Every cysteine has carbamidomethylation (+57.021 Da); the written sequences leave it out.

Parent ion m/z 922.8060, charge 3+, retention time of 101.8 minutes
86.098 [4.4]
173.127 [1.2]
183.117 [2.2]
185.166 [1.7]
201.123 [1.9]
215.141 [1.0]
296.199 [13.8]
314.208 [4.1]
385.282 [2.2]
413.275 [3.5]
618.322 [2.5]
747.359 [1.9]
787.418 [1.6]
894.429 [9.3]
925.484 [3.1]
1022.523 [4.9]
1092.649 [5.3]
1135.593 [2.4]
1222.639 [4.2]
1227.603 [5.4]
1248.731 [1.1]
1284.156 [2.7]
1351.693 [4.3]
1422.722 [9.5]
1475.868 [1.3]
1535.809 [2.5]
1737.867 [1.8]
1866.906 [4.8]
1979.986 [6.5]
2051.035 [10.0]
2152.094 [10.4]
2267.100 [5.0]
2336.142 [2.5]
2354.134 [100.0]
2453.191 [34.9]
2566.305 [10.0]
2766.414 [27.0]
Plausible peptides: {"VTLVSDTALEDSLAESLKFEGEAVSR": 0.99}
Calculated mass: 2765.3971 Da | Precursor error: -0.3 ppm | Explained intensity: 93% | Bond coverage: 18 of 25 | Protein match: Translation initiation factor IF-2 (infB, A0A5E7U8C1) | Protein's organism: Pseudomonas fluorescens | Measured neutral mass: 2765.396 Da
Annotated peaks:
86.098 [4.4] [immonium L/I]
173.127 [1.2] [a2]
183.117 [2.2] [?]
185.166 [1.7] [?]
201.123 [1.9] [b2]
215.141 [1.0] [TL internal]
296.199 [13.8] [b3-H2O]
314.208 [4.1] [b3]
385.282 [2.2] [a4]
413.275 [3.5] [b4]
618.322 [2.5] [y6]
747.359 [1.9] [y7]
787.418 [1.6] [b8]
894.429 [9.3] [y8]
925.484 [3.1] [?]
1022.523 [4.9] [y9]
1092.649 [5.3] [?]
1135.593 [2.4] [y10]
1222.639 [4.2] [y11]
1227.603 [5.4] [?]
1248.731 [1.1] [?]
1284.156 [2.7] [?]
1351.693 [4.3] [y12]
1422.722 [9.5] [y13]
1475.868 [1.3] [?]
1535.809 [2.5] [y14]
1737.867 [1.8] [y16]
1866.906 [4.8] [y17]
1979.986 [6.5] [y18]
2051.035 [10.0] [y19]
2152.094 [10.4] [y20]
2267.100 [5.0] [y21]
2336.142 [2.5] [y22-H2O]
2354.134 [100.0] [y22]
2453.191 [34.9] [y23]
2566.305 [10.0] [y24]
2766.414 [27.0] [precursor]

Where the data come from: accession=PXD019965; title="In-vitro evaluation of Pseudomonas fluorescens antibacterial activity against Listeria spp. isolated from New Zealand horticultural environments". Material from Pseudomonas fluorescens was analysed. Cultures grown 24 h in BHI broth, pelleted; whole-cell lysates urea-denatured, cysteines alkylated with iodoacetamide, trypsin digested; nanoLC-MS/MS on TripleTOF 6600 with information-dependent acquisition, ProteinPilot search against UniProt P. fluorescens. Conditions of this sample: material: cells; medium: BHI broth; time: 24 h growth; extract: whole-cell lysate, tryptic digest. Proteolytic enzyme: trypsin. The data come from TripleTOF 6600.